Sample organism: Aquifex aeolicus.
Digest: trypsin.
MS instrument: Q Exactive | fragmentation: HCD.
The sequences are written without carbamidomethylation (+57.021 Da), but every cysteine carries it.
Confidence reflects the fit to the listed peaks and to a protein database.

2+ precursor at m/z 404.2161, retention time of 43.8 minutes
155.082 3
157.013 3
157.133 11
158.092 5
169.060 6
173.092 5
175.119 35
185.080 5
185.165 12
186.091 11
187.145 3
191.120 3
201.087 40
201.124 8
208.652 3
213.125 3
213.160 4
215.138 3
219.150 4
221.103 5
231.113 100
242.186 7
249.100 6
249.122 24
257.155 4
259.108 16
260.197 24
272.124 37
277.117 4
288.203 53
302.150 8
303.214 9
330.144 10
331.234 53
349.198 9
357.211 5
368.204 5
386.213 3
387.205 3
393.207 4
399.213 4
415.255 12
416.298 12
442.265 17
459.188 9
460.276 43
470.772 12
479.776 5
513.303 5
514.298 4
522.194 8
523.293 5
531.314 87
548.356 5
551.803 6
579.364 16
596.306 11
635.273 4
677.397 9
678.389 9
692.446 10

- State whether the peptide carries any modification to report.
  No, none to report.

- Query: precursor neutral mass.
  Taking the proton mass 1.00728 off the m/z and then multiplying by 2 gives 806.418 Da.

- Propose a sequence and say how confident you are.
  EFAEAIK
Chance of being right: 0.99
Runners-up: none found

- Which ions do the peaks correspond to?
  242.186 y2-H2O+ | 249.122 a2+ | 257.155 y5-H2O++ | 259.108 b2-H2O+ | 260.197 y2+ | 272.124 internal AEA | 277.117 b2+ | 330.144 b3-H2O+ | 331.234 y3+ | 442.265 y4-H2O+ | 459.188 b4-H2O+ | 460.276 y4+ | 513.303 y5-H2O+ | 531.314 y5+

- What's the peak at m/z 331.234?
  m/z 331.234 represents y3+, namely the last 3 residues (AIK), charge 1+.

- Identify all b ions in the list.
  b2.